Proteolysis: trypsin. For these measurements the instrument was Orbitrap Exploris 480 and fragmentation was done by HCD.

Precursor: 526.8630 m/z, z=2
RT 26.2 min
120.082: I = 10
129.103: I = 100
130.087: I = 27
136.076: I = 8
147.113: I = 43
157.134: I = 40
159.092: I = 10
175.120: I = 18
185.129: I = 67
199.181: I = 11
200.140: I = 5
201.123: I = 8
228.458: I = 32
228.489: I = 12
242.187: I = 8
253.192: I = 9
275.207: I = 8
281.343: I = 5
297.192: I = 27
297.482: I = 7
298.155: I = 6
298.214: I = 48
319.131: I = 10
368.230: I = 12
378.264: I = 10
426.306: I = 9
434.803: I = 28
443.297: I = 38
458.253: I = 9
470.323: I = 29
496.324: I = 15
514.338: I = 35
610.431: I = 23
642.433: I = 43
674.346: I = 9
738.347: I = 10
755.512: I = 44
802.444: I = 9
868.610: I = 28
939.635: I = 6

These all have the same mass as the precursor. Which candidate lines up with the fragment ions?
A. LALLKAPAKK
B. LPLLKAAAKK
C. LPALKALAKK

A, that is, LALLKAPAKK.

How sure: 0.99
Assigned peaks: 129.10 -> y1-18 | 130.09 -> y1-17 | 147.11 -> y1 | 157.13 -> a2 | 185.13 -> b2 | 200.14 -> internal KA | 242.19 -> internal LK | 275.21 -> y2 | 297.19 -> internal KAP | 298.21 -> b3 | 368.23 -> internal KAPA | 378.26 -> y7^2 | 426.31 -> internal ALLK | 434.80 -> y8^2 | 443.30 -> y4 | 470.32 -> y9^2 | 514.34 -> y5 | 610.43 -> b6 | 642.43 -> y6 | 755.51 -> y7 | 868.61 -> y8 | 939.64 -> y9